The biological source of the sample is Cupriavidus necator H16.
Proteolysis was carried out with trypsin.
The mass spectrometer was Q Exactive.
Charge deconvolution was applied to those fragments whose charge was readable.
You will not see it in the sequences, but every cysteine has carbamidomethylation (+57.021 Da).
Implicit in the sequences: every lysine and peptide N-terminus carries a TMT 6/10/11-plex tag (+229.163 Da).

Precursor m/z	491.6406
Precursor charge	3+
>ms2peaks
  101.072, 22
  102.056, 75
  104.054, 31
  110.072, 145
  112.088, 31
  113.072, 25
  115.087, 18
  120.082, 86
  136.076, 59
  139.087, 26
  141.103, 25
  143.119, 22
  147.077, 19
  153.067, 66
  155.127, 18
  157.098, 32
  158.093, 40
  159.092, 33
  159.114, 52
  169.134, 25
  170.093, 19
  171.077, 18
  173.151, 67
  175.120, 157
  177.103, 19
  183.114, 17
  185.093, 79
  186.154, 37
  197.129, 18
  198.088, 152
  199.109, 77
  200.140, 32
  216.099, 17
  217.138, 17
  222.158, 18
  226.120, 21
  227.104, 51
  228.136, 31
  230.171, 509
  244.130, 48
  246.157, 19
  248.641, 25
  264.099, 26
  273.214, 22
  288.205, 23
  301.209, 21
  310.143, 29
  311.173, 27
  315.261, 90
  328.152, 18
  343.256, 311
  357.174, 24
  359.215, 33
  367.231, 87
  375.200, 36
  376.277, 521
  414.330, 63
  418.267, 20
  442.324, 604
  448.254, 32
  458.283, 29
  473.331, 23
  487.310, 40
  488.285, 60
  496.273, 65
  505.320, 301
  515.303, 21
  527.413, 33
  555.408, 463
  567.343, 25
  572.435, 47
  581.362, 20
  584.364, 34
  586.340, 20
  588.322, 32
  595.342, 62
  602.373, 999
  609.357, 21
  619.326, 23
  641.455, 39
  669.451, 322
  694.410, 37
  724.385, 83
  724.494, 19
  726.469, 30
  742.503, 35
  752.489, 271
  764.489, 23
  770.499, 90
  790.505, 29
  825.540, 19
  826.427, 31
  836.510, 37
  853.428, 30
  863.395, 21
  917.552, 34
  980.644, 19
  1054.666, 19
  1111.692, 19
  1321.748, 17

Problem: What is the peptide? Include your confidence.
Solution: LVLNTTPEK (confidence 0.99)

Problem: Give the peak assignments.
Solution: {"102.056": "Imm-E", "198.088": "int. NT-H2O", "199.109": "int. TP", "200.140": "int. LN-CO", "216.099": "int. NT", "227.104": "int. PE", "228.136": "int. LN", "230.171": "cleaved tag", "310.143": "int. TPE-H2O", "315.261": "a1+", "328.152": "int. TPE", "343.256": "b1+", "376.277": "y1+", "414.330": "a2+", "442.324": "b2+", "487.310": "y2-H2O+", "505.320": "y2+", "527.413": "a3+", "555.408": "b3+", "584.364": "y3-H2O+", "602.373": "y3+", "641.455": "a4+", "669.451": "b4+", "742.503": "a5+", "752.489": "b5-H2O+", "770.499": "b5+"}

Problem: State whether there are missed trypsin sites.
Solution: None were missed.

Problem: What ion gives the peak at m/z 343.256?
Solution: The signal at m/z 343.256 corresponds to b1+, namely the first residue (L), charge 1+.

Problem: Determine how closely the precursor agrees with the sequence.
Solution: Calc. m/z 491.6411, error -1.1 ppm.